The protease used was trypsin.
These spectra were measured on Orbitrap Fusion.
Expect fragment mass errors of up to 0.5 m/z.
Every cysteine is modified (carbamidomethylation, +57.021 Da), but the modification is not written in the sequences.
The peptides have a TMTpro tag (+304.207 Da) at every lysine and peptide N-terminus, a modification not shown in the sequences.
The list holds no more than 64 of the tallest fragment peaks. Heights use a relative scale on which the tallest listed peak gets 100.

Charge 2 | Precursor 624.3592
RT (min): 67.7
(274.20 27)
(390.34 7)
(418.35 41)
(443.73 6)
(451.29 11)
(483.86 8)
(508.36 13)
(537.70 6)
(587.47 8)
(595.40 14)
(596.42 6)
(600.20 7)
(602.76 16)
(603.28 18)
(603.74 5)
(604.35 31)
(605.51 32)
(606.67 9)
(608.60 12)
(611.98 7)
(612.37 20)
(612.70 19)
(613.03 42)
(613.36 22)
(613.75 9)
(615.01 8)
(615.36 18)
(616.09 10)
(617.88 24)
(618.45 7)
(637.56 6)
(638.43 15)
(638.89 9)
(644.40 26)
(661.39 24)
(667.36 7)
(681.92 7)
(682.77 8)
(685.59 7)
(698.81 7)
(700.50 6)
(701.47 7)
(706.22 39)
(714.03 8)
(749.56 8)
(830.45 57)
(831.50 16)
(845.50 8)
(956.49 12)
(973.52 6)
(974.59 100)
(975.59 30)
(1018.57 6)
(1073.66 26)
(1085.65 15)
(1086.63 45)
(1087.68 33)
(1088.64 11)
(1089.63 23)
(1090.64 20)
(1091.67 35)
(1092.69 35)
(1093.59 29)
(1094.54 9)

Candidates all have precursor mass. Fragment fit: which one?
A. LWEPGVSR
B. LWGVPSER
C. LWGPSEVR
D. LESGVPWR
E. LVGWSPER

Candidate C, LWGPSEVR. Matches (b and y ions) = 5 for A, 7 for B, 10 for C, 4 for D and 3 for E.

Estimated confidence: near certain
Assignments:
974.59: b6
830.45: y7
418.35: b1
604.35: b2
975.59: b6 iso1
274.20: y2
1073.66: b7
644.40: y6
661.39: b3
615.36: prec-H2O++
831.50: y7 iso1
956.49: b6-H2O
845.50: b5
390.34: a1